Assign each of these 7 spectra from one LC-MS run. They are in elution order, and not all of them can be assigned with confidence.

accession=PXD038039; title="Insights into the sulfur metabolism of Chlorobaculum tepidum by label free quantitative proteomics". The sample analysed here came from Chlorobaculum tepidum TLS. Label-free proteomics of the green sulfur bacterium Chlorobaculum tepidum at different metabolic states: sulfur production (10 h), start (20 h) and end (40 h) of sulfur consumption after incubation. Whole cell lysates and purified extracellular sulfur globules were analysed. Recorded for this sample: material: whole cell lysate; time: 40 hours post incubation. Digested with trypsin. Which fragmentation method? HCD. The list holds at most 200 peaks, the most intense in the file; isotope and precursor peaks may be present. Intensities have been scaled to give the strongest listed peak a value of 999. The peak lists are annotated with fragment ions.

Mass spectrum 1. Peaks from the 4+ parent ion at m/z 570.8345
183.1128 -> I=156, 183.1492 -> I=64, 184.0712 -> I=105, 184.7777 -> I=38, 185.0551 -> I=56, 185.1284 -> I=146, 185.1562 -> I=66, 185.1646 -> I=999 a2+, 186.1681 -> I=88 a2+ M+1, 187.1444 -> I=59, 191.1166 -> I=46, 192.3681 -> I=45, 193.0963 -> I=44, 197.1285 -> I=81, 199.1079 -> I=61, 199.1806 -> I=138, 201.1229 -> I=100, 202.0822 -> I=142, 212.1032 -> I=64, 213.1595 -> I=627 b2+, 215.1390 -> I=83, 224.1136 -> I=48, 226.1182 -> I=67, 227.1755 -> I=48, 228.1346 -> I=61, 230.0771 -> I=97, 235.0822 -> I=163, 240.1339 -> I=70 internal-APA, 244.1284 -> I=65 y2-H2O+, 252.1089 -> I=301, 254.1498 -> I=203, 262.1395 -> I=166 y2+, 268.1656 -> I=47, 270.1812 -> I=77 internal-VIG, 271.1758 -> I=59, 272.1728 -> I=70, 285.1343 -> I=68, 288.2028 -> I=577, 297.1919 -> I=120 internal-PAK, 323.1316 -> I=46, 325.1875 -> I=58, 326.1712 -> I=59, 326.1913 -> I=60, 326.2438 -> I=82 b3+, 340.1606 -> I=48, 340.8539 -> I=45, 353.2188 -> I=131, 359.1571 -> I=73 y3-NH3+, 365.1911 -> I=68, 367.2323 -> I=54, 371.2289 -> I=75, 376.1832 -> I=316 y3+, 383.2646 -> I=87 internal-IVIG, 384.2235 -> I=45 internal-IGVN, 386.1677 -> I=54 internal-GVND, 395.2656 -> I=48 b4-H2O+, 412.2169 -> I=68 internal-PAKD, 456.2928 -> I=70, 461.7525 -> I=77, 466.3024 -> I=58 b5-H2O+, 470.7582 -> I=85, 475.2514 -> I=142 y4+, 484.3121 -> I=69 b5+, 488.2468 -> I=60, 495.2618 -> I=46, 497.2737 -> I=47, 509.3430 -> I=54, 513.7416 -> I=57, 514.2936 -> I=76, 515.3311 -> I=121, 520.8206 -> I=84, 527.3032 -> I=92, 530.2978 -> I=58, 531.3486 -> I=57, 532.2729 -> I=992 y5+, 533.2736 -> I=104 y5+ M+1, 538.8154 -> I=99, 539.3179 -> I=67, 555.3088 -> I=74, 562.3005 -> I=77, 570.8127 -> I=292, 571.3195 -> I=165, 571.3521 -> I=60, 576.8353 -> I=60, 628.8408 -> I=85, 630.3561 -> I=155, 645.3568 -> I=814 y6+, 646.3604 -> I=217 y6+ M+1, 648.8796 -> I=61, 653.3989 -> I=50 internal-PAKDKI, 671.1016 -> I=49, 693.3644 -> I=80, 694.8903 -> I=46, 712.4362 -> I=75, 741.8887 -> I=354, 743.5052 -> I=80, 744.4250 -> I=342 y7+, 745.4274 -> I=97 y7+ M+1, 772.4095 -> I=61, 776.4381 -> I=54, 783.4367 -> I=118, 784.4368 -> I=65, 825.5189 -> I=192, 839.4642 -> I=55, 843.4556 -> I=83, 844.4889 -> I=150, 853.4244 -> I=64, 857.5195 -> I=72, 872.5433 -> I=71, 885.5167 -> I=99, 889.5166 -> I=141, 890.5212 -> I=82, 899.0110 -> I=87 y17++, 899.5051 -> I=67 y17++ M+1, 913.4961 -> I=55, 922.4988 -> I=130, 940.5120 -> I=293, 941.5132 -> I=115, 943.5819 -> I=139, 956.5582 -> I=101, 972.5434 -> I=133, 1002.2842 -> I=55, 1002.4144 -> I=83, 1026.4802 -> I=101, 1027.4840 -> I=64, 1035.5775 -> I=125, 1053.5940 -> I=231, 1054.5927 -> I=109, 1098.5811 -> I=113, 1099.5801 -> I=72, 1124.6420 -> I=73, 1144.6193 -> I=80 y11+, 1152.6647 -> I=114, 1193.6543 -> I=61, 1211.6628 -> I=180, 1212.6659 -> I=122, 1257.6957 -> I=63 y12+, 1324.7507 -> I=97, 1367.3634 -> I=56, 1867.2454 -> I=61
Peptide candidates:
1. VIISAPAKDKIDATIVIGVNDK (0.99)
Mods: none; Intensity explained: 36%; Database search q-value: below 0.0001; Taxon: Chlorobaculum tepidum
Probable second peptide in the scan: NDPEFHQTLDNLLR (3+), giving b2+ 230.0771, y2+ 288.2028, y4+ 515.3311, y5+ 630.3561, y7+ 844.4889, y8+ 972.5434

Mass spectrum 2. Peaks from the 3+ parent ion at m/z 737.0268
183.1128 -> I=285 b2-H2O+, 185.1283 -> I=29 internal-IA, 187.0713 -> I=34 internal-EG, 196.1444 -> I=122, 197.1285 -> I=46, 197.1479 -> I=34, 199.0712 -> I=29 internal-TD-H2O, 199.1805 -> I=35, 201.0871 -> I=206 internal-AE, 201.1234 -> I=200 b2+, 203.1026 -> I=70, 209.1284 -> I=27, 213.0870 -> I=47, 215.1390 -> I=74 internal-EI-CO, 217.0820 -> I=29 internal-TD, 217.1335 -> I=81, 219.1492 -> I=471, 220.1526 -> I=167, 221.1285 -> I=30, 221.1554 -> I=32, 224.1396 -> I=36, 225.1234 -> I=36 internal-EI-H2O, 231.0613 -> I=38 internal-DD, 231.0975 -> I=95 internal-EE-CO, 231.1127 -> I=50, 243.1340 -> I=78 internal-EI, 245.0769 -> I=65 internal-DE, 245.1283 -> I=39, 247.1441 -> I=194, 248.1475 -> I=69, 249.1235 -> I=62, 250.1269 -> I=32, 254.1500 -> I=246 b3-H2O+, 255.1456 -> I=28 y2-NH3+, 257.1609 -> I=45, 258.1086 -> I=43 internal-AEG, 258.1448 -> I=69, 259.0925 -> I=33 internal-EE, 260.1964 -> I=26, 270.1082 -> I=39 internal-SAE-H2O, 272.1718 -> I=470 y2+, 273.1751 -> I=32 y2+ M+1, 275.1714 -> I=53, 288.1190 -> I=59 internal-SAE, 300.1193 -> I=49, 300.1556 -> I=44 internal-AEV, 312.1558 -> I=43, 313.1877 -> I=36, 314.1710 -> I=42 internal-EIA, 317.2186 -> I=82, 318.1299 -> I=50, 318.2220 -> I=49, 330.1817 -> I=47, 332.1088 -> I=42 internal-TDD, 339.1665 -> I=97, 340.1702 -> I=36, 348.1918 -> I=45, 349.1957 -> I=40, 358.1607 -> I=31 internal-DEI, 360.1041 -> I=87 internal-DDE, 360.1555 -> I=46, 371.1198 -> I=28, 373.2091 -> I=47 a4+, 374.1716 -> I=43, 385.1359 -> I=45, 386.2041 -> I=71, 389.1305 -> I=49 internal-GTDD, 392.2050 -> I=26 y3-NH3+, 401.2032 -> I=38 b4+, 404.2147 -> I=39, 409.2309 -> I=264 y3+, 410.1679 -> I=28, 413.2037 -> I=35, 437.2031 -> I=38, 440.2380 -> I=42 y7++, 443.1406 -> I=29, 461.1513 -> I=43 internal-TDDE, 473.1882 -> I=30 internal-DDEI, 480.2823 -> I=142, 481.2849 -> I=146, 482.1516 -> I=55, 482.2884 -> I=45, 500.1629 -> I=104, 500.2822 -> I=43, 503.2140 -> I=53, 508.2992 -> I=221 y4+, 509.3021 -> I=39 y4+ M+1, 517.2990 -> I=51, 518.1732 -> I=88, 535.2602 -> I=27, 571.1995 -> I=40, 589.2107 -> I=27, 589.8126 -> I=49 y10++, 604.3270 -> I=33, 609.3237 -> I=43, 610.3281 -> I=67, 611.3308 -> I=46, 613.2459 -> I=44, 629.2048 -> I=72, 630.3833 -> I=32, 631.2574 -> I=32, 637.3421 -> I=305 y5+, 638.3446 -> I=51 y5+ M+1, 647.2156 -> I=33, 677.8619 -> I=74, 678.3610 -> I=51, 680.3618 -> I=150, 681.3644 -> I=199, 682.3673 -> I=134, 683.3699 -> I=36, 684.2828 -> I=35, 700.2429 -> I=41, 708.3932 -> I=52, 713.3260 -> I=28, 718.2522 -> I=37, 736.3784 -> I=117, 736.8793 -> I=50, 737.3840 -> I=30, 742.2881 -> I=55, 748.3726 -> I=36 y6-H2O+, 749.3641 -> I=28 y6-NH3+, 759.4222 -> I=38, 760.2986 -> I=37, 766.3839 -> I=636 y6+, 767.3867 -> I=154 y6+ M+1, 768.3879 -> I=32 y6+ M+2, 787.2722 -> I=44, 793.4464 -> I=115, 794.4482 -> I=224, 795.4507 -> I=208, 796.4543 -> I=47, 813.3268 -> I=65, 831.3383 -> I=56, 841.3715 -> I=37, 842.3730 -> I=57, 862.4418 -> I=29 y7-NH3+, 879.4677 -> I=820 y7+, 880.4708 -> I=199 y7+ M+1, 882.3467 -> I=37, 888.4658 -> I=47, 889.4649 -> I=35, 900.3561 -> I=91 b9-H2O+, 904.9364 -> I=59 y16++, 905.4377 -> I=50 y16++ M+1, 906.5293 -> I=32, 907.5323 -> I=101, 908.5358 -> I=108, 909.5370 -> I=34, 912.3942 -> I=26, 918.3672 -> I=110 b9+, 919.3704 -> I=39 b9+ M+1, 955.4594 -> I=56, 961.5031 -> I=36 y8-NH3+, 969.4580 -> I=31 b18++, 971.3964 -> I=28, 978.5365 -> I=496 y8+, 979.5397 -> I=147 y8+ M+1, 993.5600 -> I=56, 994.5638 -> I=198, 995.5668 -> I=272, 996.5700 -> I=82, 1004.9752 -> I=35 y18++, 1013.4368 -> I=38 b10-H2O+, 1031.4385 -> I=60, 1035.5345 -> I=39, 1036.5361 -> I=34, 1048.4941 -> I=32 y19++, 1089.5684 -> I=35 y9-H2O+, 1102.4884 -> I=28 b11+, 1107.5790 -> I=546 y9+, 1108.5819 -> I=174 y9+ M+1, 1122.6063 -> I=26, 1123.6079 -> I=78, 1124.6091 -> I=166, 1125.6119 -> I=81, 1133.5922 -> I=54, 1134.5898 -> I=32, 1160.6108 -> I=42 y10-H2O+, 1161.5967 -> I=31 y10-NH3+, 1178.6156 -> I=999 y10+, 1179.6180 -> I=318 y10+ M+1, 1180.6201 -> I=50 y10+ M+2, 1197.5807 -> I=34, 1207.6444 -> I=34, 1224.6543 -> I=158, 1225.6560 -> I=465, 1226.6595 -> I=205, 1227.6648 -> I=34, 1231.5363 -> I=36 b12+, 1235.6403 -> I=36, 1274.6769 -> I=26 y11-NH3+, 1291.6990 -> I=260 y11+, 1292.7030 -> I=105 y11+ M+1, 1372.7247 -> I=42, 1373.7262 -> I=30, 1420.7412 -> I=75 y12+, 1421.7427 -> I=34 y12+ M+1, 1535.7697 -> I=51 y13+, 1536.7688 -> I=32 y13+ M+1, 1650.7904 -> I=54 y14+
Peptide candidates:
1. LSAEGTDDEIAEVIEEVHPR (0.99)
Mods: none; Intensity explained: 52%; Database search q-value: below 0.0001; Taxon: Chlorobaculum tepidum

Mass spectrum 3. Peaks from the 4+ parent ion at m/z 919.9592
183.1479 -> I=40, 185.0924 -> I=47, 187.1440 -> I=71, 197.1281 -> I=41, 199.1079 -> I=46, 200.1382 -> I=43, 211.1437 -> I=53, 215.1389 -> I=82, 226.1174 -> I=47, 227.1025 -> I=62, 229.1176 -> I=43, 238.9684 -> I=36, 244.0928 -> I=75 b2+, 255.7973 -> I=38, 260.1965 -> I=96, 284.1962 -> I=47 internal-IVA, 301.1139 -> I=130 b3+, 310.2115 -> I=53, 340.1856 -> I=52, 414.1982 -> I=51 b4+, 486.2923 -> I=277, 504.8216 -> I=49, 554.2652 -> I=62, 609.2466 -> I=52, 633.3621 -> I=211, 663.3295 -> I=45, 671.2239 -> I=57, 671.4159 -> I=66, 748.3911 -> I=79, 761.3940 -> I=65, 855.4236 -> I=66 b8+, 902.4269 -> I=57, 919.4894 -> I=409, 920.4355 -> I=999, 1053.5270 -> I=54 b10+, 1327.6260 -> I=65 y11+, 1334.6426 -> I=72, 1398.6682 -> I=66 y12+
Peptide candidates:
1. DQGIVVNEPTIVAVESESGQLLAFGHEALNM(ox)HQK (0.60)

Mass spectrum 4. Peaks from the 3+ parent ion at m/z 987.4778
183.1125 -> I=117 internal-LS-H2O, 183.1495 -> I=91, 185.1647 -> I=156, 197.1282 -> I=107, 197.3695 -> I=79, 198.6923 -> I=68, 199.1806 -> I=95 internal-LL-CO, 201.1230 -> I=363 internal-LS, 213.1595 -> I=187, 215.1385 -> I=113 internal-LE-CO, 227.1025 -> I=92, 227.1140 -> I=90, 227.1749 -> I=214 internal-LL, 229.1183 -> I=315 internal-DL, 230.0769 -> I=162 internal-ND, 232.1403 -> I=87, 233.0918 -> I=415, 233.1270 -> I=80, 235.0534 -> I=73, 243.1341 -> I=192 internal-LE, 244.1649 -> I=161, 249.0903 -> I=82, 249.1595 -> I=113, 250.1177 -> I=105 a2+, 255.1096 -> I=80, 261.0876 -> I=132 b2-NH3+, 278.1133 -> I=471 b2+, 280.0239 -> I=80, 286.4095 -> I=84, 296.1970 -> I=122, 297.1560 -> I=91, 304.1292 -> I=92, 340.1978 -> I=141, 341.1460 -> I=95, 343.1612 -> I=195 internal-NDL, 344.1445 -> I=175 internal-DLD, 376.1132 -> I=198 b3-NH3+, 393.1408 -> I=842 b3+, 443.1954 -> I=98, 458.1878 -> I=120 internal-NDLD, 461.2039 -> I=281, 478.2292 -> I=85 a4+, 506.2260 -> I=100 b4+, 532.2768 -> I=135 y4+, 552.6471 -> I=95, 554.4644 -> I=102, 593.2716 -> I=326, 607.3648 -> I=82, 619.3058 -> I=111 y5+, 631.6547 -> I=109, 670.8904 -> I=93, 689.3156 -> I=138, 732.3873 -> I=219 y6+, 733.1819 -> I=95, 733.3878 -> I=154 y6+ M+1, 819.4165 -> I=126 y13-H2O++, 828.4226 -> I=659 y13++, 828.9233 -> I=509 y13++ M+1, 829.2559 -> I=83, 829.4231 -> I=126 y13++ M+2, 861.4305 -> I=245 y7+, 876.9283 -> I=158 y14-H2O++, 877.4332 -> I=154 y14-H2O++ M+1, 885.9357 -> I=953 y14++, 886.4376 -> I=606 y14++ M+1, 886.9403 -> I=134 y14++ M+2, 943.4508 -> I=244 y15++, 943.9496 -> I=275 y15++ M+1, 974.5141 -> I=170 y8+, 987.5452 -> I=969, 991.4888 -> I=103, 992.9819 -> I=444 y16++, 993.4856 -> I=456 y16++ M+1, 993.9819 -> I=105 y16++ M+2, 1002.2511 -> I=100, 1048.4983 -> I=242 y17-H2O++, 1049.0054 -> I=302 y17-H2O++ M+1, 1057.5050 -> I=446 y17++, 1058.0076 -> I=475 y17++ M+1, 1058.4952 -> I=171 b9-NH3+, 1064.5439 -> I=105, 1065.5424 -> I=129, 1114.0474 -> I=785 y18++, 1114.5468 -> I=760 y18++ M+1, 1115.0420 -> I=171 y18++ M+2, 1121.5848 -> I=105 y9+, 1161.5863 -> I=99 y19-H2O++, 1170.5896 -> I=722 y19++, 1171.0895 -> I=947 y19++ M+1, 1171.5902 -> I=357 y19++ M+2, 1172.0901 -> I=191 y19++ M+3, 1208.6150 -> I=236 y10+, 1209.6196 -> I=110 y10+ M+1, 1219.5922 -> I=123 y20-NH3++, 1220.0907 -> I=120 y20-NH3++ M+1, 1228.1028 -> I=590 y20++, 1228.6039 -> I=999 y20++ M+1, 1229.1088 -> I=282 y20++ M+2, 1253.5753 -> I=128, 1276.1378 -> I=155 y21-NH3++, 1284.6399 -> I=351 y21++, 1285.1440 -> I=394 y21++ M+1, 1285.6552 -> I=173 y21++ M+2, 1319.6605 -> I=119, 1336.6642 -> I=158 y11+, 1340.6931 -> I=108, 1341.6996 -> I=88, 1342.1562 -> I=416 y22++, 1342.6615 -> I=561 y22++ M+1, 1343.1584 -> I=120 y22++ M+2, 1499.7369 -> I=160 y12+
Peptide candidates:
1. YNDLDLLEVDDRYQSFLELSRIED (0.99)
Mods: none; Intensity explained: 77%; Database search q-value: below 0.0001; Taxon: Chlorobaculum tepidum

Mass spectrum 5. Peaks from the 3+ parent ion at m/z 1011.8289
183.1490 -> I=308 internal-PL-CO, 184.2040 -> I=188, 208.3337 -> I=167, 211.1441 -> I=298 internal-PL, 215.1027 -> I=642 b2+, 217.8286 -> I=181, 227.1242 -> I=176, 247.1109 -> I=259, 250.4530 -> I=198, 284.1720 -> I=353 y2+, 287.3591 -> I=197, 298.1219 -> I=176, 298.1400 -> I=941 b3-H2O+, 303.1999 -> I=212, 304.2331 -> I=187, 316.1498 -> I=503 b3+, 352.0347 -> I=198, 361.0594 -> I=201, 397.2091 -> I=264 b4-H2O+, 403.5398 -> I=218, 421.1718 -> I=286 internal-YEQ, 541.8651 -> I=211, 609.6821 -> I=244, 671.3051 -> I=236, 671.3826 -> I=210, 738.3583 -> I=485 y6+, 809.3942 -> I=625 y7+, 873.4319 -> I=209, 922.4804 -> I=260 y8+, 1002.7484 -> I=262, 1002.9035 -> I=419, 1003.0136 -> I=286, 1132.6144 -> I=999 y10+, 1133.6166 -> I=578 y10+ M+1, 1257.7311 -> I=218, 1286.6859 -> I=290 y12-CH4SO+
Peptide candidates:
1. VDTVYEQMVFAEATVAM(ox)PLIAGYAYHK (0.55)
2. VDTVYEQM(ox)VFAEATVAMPLIAGYAYHK (0.30)
Localization is not certain.
Taxon: Chlorobaculum tepidum

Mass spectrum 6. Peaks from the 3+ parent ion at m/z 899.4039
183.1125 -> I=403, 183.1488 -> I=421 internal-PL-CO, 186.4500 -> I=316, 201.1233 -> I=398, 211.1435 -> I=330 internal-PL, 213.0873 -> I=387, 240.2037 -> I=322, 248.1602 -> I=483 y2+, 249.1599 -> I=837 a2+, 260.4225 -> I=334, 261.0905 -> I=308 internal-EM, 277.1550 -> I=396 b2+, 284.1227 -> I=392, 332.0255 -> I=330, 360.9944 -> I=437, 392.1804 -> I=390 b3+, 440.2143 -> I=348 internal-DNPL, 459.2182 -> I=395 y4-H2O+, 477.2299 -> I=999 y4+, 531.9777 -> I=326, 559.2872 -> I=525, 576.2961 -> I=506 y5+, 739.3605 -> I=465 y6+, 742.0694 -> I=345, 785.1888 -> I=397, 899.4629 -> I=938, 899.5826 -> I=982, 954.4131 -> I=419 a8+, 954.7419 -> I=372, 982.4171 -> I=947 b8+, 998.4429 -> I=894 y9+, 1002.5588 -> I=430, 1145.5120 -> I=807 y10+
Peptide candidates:
1. LYDFVDDNPLVEMFGSDYVNDTK (0.90)
Mods: none; Intensity explained: 54%; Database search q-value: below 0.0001; Taxon: Chlorobaculum tepidum

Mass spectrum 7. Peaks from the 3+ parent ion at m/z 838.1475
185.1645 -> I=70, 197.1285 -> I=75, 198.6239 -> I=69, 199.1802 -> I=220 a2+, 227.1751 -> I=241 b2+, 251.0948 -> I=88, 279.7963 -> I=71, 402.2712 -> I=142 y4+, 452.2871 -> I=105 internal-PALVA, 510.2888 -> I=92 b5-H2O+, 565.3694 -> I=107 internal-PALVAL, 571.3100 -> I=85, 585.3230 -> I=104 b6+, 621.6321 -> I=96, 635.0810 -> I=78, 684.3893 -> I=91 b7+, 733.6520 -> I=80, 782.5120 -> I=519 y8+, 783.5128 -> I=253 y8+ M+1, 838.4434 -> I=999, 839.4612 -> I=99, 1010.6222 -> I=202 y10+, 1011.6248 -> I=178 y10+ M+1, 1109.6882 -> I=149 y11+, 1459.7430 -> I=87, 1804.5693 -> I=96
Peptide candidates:
1. LIVSDGVFSVSGEIVDLPALVALAK (0.90)
Mods: none; Intensity explained: 55%; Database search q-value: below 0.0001; Taxon: Chlorobaculum tepidum